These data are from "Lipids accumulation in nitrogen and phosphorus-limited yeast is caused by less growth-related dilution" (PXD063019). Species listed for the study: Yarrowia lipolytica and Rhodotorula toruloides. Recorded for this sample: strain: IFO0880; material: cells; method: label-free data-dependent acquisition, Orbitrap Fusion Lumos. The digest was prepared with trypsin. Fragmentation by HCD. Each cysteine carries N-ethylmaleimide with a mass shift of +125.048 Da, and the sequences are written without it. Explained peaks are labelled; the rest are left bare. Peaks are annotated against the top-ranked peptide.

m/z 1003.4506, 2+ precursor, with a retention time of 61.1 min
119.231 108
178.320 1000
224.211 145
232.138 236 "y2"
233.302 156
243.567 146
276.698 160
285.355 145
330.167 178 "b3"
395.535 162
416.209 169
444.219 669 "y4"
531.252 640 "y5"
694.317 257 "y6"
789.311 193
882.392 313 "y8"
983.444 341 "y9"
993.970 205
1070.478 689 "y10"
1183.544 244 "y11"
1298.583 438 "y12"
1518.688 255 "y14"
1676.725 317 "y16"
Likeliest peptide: (+42.01)-SSIGTGYDLSTSTYSPDGR - 99%
Share of listed intensity explained: 64% | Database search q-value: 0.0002 | Residues whose order the peaks leave open: S1-I3, G4-T5, G6-Y7, S12-T13, P16-D17, G18-R19